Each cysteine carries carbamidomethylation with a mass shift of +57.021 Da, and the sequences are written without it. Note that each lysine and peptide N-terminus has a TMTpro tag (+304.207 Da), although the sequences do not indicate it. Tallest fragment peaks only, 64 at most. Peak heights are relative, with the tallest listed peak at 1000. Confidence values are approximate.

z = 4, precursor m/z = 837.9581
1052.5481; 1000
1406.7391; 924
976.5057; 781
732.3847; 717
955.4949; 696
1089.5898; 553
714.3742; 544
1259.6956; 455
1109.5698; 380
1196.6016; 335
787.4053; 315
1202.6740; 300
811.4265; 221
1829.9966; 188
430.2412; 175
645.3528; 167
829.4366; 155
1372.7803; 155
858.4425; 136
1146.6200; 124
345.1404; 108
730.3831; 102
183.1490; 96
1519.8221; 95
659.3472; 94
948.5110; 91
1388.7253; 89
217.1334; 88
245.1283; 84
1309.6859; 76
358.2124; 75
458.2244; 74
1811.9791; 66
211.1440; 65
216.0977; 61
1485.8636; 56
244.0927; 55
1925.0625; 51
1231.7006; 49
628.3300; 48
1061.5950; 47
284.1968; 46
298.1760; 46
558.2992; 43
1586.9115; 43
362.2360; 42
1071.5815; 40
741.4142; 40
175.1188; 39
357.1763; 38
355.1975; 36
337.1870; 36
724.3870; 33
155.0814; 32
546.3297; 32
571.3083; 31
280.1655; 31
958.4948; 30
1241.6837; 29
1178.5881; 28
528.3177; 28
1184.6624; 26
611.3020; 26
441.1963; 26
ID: GPDASPFLLGLLTNELPLSGPPAGATQPSAR
Certainty: 0.99
Other possibilities: none
Modifications: only the fixed ones
Theoretical neutral mass: 3347.8050 Da
Explained intensity: 96%
Cleavages seen: 25 of 30
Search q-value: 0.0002
From protein: Iron-sulfur cluster assembly factor IBA57, mitochondrial (Iba57, D4ADG2)
Residues: 63-93
Species: Rattus norvegicus
Neutral mass: 3347.803 Da
Identified fragments:
m/z 175.1188: y1
m/z 430.2412: y4
m/z 558.2992: y5
m/z 659.3472: y6
m/z 730.3831: y7
m/z 787.4053: y8
m/z 858.4425: y9
m/z 955.4949: y10
m/z 1052.5481: y11
m/z 1109.5698: y12
m/z 1196.6016: y13
m/z 1309.6859: y14
m/z 1406.7391: y15
m/z 1519.8221: y16
m/z 362.2360: b1
m/z 645.3528: b4
m/z 732.3847: b5
m/z 829.4366: b6
m/z 976.5057: b7
m/z 1089.5898: b8
m/z 1202.6740: b9
m/z 1259.6956: b10
m/z 1372.7803: b11
m/z 1485.8636: b12
m/z 1586.9115: b13
m/z 1829.9966: b15
m/z 1178.5881: y13-H2O
m/z 1388.7253: y15-H2O
m/z 714.3742: b5-H2O
m/z 811.4265: b6-H2O
m/z 958.4948: b7-H2O
m/z 1071.5815: b8-H2O
m/z 1184.6624: b9-H2O
m/z 1241.6837: b10-H2O
m/z 1811.9791: b15-H2O
m/z 1925.0625: b16-H2O
m/z 948.5110: a7
m/z 1061.5950: a8
m/z 1231.7006: a10
m/z 155.0814: internal-GP
m/z 183.1490: internal-LP-CO
m/z 211.1440: internal-LP
m/z 216.0977: internal-TN
m/z 217.1334: internal-PF-CO
m/z 244.0927: internal-NE
m/z 245.1283: internal-PF
m/z 280.1655: internal-PLS-H2O
m/z 284.1968: internal-LLG
m/z 298.1760: internal-PLS
m/z 345.1404: internal-TNE
m/z 355.1975: internal-PLSG
m/z 357.1763: internal-NEL
m/z 358.2124: internal-PFL
m/z 458.2244: internal-LTNE
m/z 528.3177: internal-PFLLG

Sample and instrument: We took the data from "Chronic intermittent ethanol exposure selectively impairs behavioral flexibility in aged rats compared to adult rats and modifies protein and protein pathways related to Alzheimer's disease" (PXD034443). Species of origin: Rattus norvegicus. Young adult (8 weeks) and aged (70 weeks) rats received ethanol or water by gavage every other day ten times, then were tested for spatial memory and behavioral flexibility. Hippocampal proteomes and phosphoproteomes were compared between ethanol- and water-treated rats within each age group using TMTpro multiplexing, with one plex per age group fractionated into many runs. Digestion protease: trypsin. The mass spectrometer was Q Exactive HF.